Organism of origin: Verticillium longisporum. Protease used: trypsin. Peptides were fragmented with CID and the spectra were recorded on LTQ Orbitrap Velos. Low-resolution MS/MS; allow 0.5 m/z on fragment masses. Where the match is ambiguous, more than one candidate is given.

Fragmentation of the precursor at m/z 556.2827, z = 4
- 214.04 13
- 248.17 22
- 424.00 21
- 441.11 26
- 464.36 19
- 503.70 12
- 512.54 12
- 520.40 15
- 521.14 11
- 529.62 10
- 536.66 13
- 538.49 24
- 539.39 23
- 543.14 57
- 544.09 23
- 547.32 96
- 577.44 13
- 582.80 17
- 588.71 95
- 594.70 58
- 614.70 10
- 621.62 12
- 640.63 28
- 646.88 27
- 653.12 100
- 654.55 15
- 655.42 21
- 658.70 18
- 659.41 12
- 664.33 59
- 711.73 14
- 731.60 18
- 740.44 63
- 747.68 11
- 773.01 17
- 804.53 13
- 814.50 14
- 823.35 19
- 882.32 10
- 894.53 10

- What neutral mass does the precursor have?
  The value is 2221.102 Da, the product of (m/z − 1.00728) and 4.

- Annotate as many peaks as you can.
  y13++ = 740.44, y16+++ = 594.70, b5+ = 441.11, y2+ = 248.17, y11++ = 655.42, b16++ = 823.35, y4+ = 464.36, b15++ = 773.01, b16-H2O++ = 814.50, y12++ = 711.73, b2+ = 214.04, y5+ = 577.44, y14++ = 804.53

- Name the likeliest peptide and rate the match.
  VNAGVSSQGLYHYPATITDTK, probability 99%